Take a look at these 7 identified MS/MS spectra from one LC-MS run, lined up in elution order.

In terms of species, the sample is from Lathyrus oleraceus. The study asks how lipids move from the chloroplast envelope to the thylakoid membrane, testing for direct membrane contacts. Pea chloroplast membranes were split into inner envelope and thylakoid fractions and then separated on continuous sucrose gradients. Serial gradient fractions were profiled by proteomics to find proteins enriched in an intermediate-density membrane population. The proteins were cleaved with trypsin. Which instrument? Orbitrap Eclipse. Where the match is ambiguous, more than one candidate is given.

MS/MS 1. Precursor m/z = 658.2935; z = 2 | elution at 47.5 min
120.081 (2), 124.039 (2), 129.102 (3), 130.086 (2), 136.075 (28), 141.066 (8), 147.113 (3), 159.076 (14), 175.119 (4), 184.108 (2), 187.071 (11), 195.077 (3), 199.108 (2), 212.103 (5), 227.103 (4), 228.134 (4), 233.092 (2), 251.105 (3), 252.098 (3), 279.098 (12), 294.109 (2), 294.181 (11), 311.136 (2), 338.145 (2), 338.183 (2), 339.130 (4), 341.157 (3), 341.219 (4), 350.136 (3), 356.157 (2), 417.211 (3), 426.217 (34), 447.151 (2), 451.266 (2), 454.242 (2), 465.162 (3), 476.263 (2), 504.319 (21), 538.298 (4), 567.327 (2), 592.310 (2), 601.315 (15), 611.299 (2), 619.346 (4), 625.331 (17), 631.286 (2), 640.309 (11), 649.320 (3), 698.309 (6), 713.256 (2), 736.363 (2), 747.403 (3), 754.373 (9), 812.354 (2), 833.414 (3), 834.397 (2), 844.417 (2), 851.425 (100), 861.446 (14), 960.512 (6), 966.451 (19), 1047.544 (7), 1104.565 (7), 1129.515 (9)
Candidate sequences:
  GEYDPESSLYR (99%)
Matched peaks:
120.081 2 none
124.039 2 none
129.102 3 none
130.086 2 none
136.075 28 Imm-Y
141.066 8 none
147.113 3 none
159.076 14 a2
175.119 4 y1
184.108 2 none
187.071 11 b2
195.077 3 none
199.108 2 int(PE-28)
212.103 5 none
227.103 4 int(PE)
228.134 4 none
233.092 2 none
251.105 3 int(YD-28)
252.098 3 none
279.098 12 int(YD)
294.109 2 none
294.181 11 none
311.136 2 none
338.145 2 none
338.183 2 y2
339.130 4 none
341.157 3 none
341.219 4 none
350.136 3 b3
356.157 2 none
417.211 3 y7-18^2+
426.217 34 y7^2+
447.151 2 b4-18
451.266 2 y3
454.242 2 none
465.162 3 b4
476.263 2 none
504.319 21 none
538.298 4 y4
567.327 2 none
592.310 2 none
601.315 15 none
611.299 2 none
619.346 4 none
625.331 17 y5
631.286 2 none
640.309 11 none
649.320 3 none
698.309 6 none
713.256 2 none
736.363 2 y6-18
747.403 3 none
754.373 9 y6
812.354 2 none
833.414 3 y7-18
834.397 2 y7-17
844.417 2 none
851.425 100 y7
861.446 14 none
960.512 6 none
966.451 19 y8
1047.544 7 none
1104.565 7 none
1129.515 9 y9
Probably co-isolated: NPGSVNQDPIFK, charge 2, m/z 658.33; its peaks: 147.113 y1, 212.103 b2, 294.181 y2, 356.157 b4, 504.319 y4, 619.346 y5, 747.403 y6, 812.354 b8, 861.446 y7, 960.512 y8, 1047.544 y9, 1104.565 y10

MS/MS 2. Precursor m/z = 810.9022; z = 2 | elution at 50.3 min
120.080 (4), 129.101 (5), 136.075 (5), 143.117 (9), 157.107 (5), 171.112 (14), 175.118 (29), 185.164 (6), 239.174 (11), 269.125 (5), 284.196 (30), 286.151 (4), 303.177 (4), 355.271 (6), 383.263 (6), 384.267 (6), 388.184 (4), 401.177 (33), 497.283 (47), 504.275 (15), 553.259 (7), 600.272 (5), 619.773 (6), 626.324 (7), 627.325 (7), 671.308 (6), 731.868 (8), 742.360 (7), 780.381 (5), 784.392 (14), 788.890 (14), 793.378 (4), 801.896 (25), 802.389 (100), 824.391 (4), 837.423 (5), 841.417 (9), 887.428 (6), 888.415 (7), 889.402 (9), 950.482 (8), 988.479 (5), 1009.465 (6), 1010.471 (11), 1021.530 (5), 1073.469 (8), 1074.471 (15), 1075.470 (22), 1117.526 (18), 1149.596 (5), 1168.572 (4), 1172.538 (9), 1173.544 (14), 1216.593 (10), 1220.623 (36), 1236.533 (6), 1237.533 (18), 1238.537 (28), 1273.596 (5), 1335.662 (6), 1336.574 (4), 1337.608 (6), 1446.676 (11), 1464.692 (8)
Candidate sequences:
  REDAQALGFEVTER (99%)
Matched peaks:
120.080 4 Imm-F
129.101 5 none
136.075 5 none
143.117 9 int(LG-28)
157.107 5 y1-18
171.112 14 int(LG)
175.118 29 y1
185.164 6 none
239.174 11 none
269.125 5 b2-17
284.196 30 none
286.151 4 b2
303.177 4 none
355.271 6 none
383.263 6 none
384.267 6 none
388.184 4 y3-17
401.177 33 b3
497.283 47 none
504.275 15 y4
553.259 7 none
600.272 5 b5
619.773 6 none
626.324 7 none
627.325 7 none
671.308 6 b6
731.868 8 none
742.360 7 none
780.381 5 y6
784.392 14 b7
788.890 14 none
793.378 4 none
801.896 25 precursor-18^2+
802.389 100 precursor-17^2+
824.391 4 b8-17
837.423 5 none
841.417 9 b8
887.428 6 none
888.415 7 none
889.402 9 none
950.482 8 y8
988.479 5 b9
1009.465 6 none
1010.471 11 none
1021.530 5 y9
1073.469 8 none
1074.471 15 none
1075.470 22 none
1117.526 18 b10
1149.596 5 y10
1168.572 4 none
1172.538 9 none
1173.544 14 none
1216.593 10 b11
1220.623 36 y11
1236.533 6 none
1237.533 18 none
1238.537 28 none
1273.596 5 none
1335.662 6 y12
1336.574 4 none
1337.608 6 none
1446.676 11 b13
1464.692 8 y13

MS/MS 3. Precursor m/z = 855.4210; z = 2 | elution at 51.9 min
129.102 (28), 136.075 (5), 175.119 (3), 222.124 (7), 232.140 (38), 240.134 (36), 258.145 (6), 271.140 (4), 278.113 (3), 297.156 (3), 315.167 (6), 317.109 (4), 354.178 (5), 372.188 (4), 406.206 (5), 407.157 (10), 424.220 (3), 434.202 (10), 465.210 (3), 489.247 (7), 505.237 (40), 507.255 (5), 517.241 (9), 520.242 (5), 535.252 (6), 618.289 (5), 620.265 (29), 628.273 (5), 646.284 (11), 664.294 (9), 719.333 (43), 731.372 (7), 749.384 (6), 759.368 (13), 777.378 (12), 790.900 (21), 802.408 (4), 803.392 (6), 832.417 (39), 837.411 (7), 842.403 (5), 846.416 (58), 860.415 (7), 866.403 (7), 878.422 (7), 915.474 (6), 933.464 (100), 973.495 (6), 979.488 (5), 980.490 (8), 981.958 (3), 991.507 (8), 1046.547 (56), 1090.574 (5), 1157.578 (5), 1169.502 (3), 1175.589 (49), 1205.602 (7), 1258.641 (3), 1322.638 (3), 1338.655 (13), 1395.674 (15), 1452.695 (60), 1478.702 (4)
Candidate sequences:
  EKGGYEITIVDASDGR (99%)
Matched peaks:
129.102 28 none
136.075 5 Imm-Y
175.119 3 y1
222.124 7 none
232.140 38 y2
240.134 36 b2-18
258.145 6 b2
271.140 4 none
278.113 3 int(GGY)
297.156 3 b3-18
315.167 6 b3
317.109 4 none
354.178 5 b4-18
372.188 4 b4
406.206 5 int(KGGY)
407.157 10 int(GGYE)
424.220 3 none
434.202 10 y4
465.210 3 none
489.247 7 none
505.237 40 y5
507.255 5 a5
517.241 9 b5-18
520.242 5 none
535.252 6 b5
618.289 5 none
620.265 29 y6
628.273 5 none
646.284 11 b6-18
664.294 9 b6
719.333 43 y7
731.372 7 none
749.384 6 a7
759.368 13 b7-18
777.378 12 b7
790.900 21 y15^2+
802.408 4 none
803.392 6 none
832.417 39 y8
837.411 7 none
842.403 5 none
846.416 58 precursor-18^2+
860.415 7 b8-18
866.403 7 none
878.422 7 b8
915.474 6 none
933.464 100 y9
973.495 6 b9-18
979.488 5 none
980.490 8 none
981.958 3 none
991.507 8 b9
1046.547 56 y10
1090.574 5 b10
1157.578 5 y11-18
1169.502 3 none
1175.589 49 y11
1205.602 7 b11
1258.641 3 b12-18
1322.638 3 none
1338.655 13 y12
1395.674 15 y13
1452.695 60 y14
1478.702 4 b14

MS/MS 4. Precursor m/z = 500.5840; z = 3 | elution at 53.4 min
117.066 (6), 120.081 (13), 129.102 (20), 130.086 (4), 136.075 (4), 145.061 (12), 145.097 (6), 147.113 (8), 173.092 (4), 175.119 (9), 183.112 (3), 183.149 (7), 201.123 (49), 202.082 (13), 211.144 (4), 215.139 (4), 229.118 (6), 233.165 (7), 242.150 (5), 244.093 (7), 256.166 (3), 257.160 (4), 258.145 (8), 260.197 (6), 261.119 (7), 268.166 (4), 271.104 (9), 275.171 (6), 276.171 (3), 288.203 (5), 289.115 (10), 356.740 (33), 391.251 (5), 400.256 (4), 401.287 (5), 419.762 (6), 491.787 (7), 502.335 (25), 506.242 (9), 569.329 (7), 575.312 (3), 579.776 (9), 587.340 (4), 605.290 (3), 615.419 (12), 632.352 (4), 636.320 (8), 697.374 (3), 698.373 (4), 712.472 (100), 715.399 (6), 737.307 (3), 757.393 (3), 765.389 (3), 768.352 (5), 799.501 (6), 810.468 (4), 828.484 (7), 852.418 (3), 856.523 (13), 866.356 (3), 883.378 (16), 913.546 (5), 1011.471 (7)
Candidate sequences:
  DLLFKDYNTDQK (99%)
Matched peaks:
117.066 6 none
120.081 13 Imm-F
129.102 20 y1-18
130.086 4 y1-17
136.075 4 Imm-Y
145.061 12 none
145.097 6 none
147.113 8 y1
173.092 4 none
175.119 9 none
183.112 3 none
183.149 7 none
201.123 49 a2
202.082 13 none
211.144 4 none
215.139 4 none
229.118 6 b2
233.165 7 none
242.150 5 none
244.093 7 none
256.166 3 none
257.160 4 y2-18
258.145 8 y2-17
260.197 6 none
261.119 7 none
268.166 4 none
271.104 9 none
275.171 6 y2
276.171 3 none
288.203 5 none
289.115 10 none
356.740 33 none
391.251 5 none
400.256 4 none
401.287 5 none
419.762 6 none
491.787 7 none
502.335 25 int(LLFK)
506.242 9 y8^2+
569.329 7 none
575.312 3 none
579.776 9 y9^2+
587.340 4 none
605.290 3 y5
615.419 12 none
632.352 4 none
636.320 8 y10^2+
697.374 3 none
698.373 4 none
712.472 100 none
715.399 6 none
737.307 3 none
757.393 3 none
765.389 3 none
768.352 5 y6
799.501 6 none
810.468 4 none
828.484 7 none
852.418 3 none
856.523 13 none
866.356 3 y7-17
883.378 16 y7
913.546 5 none
1011.471 7 y8

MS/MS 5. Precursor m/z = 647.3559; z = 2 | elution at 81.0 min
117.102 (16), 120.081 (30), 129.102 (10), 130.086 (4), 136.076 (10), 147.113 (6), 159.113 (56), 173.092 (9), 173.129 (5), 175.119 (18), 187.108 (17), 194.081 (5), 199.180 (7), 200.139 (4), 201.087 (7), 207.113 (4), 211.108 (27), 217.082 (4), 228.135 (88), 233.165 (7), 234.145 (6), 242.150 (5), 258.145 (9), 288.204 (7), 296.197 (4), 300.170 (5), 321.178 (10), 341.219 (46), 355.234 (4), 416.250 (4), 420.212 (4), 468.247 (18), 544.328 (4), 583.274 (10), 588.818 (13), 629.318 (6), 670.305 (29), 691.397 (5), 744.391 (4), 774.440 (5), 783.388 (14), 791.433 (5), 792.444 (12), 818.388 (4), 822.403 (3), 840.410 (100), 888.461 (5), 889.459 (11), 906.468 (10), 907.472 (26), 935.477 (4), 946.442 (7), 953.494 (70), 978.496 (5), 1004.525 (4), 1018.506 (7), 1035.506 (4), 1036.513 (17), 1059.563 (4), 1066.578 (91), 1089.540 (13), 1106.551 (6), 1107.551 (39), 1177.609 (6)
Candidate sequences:
  VQLLGLSDFSSK (99%)
Matched peaks:
117.102 16 none
120.081 30 Imm-F
129.102 10 y1-18
130.086 4 y1-17
136.076 10 none
147.113 6 y1
159.113 56 none
173.092 9 none
173.129 5 none
175.119 18 none
187.108 17 none
194.081 5 none
199.180 7 none
200.139 4 a2
201.087 7 none
207.113 4 none
211.108 27 b2-17
217.082 4 none
228.135 88 b2
233.165 7 none
234.145 6 y2
242.150 5 int(QL)
258.145 9 int(GLS)
288.204 7 none
296.197 4 none
300.170 5 none
321.178 10 y3
341.219 46 b3
355.234 4 int(QLL)
416.250 4 none
420.212 4 none
468.247 18 y4
544.328 4 none
583.274 10 y5
588.818 13 y11-18^2+
629.318 6 none
670.305 29 y6
691.397 5 none
744.391 4 none
774.440 5 none
783.388 14 y7
791.433 5 none
792.444 12 none
818.388 4 none
822.403 3 y8-18
840.410 100 y8
888.461 5 none
889.459 11 none
906.468 10 none
907.472 26 none
935.477 4 y9-18
946.442 7 none
953.494 70 y9
978.496 5 none
1004.525 4 none
1018.506 7 none
1035.506 4 none
1036.513 17 none
1059.563 4 none
1066.578 91 y10
1089.540 13 none
1106.551 6 none
1107.551 39 none
1177.609 6 y11-17

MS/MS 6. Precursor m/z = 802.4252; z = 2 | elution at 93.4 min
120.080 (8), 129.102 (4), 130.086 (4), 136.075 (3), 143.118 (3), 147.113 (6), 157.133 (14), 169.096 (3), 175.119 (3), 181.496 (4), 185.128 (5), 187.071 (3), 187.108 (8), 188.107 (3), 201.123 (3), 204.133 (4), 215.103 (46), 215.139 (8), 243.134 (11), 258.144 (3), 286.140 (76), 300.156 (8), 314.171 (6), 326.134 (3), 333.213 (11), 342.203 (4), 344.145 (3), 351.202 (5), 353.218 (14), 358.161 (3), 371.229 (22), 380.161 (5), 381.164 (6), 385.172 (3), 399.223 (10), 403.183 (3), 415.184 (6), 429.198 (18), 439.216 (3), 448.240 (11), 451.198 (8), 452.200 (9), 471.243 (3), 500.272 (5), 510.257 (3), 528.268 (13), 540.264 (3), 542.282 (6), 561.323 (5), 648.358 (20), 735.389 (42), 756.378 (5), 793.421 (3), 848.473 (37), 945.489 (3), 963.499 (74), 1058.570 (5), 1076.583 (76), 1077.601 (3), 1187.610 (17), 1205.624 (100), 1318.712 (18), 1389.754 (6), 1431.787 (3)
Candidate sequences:
  VDAIELDLSSLDSVK (99%)
Matched peaks:
120.080 8 none
129.102 4 y1-18
130.086 4 y1-17
136.075 3 none
143.118 3 none
147.113 6 y1
157.133 14 int(AI-28)
169.096 3 none
175.119 3 none
181.496 4 none
185.128 5 int(AI)
187.071 3 int(DA)
187.108 8 a2
188.107 3 none
201.123 3 int(LS)
204.133 4 none
215.103 46 b2
215.139 8 int(IE-28)
243.134 11 int(IE)
258.144 3 a3
286.140 76 b3
300.156 8 int(DAI)
314.171 6 int(AIE)
326.134 3 none
333.213 11 y3
342.203 4 int(LDL)
344.145 3 none
351.202 5 none
353.218 14 none
358.161 3 int(ELD)
371.229 22 a4
380.161 5 none
381.164 6 none
385.172 3 none
399.223 10 b4
403.183 3 int(DLSS)
415.184 6 none
429.198 18 int(DAIE)
439.216 3 none
448.240 11 y4
451.198 8 none
452.200 9 none
471.243 3 int(IELD)
500.272 5 a5
510.257 3 b5-18
528.268 13 b5
540.264 3 none
542.282 6 none
561.323 5 y5
648.358 20 y6
735.389 42 y7
756.378 5 b7
793.421 3 precursor-18^2+
848.473 37 y8
945.489 3 y9-18
963.499 74 y9
1058.570 5 y10-18
1076.583 76 y10
1077.601 3 none
1187.610 17 y11-18
1205.624 100 y11
1318.712 18 y12
1389.754 6 y13
1431.787 3 none

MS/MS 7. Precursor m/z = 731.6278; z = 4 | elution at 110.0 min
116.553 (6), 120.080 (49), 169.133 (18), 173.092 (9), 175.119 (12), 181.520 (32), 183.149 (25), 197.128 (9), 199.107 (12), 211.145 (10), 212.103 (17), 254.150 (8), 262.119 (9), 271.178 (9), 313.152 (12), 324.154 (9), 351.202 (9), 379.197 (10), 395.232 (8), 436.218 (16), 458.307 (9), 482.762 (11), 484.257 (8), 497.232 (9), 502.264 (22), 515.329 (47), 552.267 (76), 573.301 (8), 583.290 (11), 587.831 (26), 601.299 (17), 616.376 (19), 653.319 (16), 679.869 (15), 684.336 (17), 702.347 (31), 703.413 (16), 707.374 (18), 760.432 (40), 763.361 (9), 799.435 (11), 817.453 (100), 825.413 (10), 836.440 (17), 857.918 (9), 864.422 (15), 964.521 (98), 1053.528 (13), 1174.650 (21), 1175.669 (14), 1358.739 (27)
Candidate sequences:
  EAPVGFTPPELDPNTPSPIFGGSTGGLLR (90%)
Matched peaks:
116.553 6 none
120.080 49 Imm-F
169.133 18 int(PV-28)
173.092 9 a2
175.119 12 y1
181.520 32 none
183.149 25 int(PI-28)
197.128 9 int(PV)
199.107 12 int(TP)
211.145 10 int(PI)
212.103 17 int(PN)
254.150 8 int(PVG)
262.119 9 int(FGG)
271.178 9 y2-17
313.152 12 int(PNT)
324.154 9 int(PPE)
351.202 9 none
379.197 10 b4-18
395.232 8 none
436.218 16 b5-18
458.307 9 y4
482.762 11 y10^2+
484.257 8 none
497.232 9 int(PNTPS)
502.264 22 int(PVGFT)
515.329 47 y5
552.267 76 int(PPELD)
573.301 8 a6
583.290 11 b6-18
587.831 26 y12^2+
601.299 17 b6
616.376 19 y6
653.319 16 none
679.869 15 y14^2+
684.336 17 b7-18
702.347 31 b7
703.413 16 y7
707.374 18 none
760.432 40 y8
763.361 9 none
799.435 11 y9-18
817.453 100 y9
825.413 10 none
836.440 17 none
857.918 9 none
864.422 15 none
964.521 98 y10
1053.528 13 none
1174.650 21 y12
1175.669 14 none
1358.739 27 y14